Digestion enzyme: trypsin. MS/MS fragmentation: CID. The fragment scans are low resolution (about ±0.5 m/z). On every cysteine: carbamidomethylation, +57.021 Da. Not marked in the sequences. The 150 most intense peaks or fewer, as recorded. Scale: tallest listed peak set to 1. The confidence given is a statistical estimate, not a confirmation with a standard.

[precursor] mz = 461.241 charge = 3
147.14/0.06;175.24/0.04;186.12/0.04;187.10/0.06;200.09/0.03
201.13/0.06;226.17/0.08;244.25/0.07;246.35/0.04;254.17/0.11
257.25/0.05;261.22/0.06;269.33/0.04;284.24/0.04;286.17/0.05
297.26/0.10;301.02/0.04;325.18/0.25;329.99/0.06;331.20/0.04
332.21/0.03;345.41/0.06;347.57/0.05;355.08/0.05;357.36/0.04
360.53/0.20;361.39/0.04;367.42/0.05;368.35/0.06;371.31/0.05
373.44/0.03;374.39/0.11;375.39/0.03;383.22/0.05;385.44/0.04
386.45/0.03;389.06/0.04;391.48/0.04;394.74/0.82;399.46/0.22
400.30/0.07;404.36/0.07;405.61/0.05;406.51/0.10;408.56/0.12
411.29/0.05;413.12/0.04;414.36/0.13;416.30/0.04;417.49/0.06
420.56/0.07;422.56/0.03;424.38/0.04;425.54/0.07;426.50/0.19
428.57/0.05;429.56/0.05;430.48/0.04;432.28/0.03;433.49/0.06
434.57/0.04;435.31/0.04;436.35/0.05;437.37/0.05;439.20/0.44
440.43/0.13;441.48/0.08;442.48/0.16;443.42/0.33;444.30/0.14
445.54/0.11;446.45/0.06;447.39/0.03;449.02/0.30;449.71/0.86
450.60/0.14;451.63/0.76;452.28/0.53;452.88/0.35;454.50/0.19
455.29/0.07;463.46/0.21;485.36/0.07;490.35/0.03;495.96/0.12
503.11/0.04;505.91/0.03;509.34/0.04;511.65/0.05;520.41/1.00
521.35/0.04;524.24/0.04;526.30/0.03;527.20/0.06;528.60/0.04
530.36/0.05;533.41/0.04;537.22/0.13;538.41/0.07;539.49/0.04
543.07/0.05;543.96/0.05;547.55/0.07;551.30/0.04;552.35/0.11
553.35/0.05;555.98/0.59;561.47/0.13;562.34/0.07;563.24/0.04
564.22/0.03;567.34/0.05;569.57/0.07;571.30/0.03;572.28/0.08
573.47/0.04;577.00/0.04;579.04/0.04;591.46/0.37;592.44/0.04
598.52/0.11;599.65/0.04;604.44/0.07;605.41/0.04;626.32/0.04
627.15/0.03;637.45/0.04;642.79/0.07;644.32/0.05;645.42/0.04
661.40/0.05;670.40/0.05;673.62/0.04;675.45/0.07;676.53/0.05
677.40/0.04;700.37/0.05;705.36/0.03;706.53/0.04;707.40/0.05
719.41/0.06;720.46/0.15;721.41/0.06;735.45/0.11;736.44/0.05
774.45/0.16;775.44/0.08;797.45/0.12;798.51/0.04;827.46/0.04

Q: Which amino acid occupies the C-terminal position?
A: K, that is, lysine.

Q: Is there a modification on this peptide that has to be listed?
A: No, none.

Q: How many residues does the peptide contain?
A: It contains 12 residues.

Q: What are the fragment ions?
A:
147.14	y1
261.22	y2
374.39	y3
537.22	y4
700.37	y5
797.45	y6
399.46	y6(2+)
463.46	y7(2+)
520.41	y8(2+)
555.98	y9(2+)
591.46	y10(2+)
394.74	y10(3+)
201.13	b2
561.47	b10(2+)
254.17	b3-H2O
325.18	b4-H2O
439.20	b5-H2O
414.36	b8-H2O(2+)
495.96	b9-H2O(2+)
552.35	b10-H2O(2+)
375.39	y3 13C
798.51	y6 13C

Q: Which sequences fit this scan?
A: EAAANKPYYLNK (prob. 0.99)

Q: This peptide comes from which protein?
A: receptor protein-tyrosine kinase (A0A8W8LMA4), residues 1086 to 1097; number of other genes with the same peptide: 1.

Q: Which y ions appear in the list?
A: y1, y2, y3, y4, y5, y6, y7, y8, y9 and y10.